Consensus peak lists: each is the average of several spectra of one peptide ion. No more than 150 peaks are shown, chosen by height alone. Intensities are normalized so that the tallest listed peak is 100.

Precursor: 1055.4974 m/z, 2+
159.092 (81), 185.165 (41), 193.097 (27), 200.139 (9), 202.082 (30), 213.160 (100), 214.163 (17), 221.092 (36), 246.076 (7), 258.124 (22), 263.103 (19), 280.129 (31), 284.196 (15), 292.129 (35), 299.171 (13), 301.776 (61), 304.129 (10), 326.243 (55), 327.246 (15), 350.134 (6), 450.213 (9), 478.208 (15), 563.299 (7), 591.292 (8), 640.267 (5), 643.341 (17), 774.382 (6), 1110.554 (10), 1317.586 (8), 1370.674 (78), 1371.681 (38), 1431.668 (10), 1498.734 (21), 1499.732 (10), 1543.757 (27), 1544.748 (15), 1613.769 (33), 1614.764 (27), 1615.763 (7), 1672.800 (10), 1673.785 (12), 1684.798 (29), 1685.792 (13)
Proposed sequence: GYAWLDTGTHQSLIEASNF
How sure: 90%
Modifications: none
Theoretical neutral mass: 2108.9803 Da
Share of listed intensity explained: 33%
Backbone bonds with an ion: 8 of 18
Protein: Glucose-1-phosphate thymidylyltransferase 1 (rfbA, P37744)
Species: Escherichia coli
Stretches of unproven order: G1-Y2, D6-S12, A16-S17, N18-F19
Fragment matches:
| m/z | ion |
|---|---|
| 159.092 | imm(W) |
| 193.097 | a2 |
| 221.092 | b2 |
| 263.103 | y2-NH3 |
| 280.129 | y2 |
| 292.129 | b3 |
| 350.134 | y3-NH3 |
| 450.213 | a4 |
| 478.208 | b4 |
| 563.299 | a5 |
| 591.292 | b5 |
| 1317.586 | b12 |
| 1543.757 | b14 |
| 1544.748 | b14 isotope |
| 1672.800 | b15 |
| 1673.785 | b15 isotope |

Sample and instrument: Sample: Escherichia coli. Peptides were fragmented with HCD.